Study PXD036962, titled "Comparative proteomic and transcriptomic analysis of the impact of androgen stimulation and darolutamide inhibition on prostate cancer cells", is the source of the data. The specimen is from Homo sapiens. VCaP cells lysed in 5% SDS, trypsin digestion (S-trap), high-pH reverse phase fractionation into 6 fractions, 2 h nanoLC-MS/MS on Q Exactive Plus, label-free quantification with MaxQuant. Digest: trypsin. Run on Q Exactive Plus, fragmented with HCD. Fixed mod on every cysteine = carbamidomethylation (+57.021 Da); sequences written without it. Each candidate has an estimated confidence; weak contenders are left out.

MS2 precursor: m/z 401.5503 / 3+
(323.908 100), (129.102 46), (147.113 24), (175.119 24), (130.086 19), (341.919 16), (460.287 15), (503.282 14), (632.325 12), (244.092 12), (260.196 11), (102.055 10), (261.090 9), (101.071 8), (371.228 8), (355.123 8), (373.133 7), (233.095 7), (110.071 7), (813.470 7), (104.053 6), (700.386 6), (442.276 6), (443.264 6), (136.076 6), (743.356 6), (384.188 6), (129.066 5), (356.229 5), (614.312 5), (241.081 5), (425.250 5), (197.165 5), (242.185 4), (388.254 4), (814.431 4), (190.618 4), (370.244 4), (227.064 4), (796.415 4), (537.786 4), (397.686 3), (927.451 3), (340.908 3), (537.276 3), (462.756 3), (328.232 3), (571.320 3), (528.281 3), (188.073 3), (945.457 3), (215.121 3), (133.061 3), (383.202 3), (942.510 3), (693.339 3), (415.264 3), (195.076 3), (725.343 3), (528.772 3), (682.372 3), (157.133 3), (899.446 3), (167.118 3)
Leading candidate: KLGGSQEDQIK (99%)
Modifications: none
Elemental formula: C50H87N15O19
Monoisotopic mass: 1201.6303 Da
Bonds covered: 8 of 10
Protein: Transaldolase (TALDO1, P37837)
Precursor neutral mass: 1201.629 Da
Residues whose order the peaks leave open: K1-L2
Fragment assignments: y1 = 147.11, y2 = 260.20, y3 = 388.25, y4 = 503.28, y5 = 632.33, b2 = 242.19, b4 = 356.23, b5 = 443.26, b6 = 571.32, b10 2+ = 528.77, y1-H2O = 129.10, y1-NH3 = 130.09, y3-H2O = 370.24, y3-NH3 = 371.23, y5-H2O = 614.31, y6-NH3 = 743.36, b5-H2O = 425.25, a4 = 328.23, a5 = 415.26, int(QED-H2O) = 355.12, int(QED) = 373.13, imm. Q = 101.07, imm. E = 102.06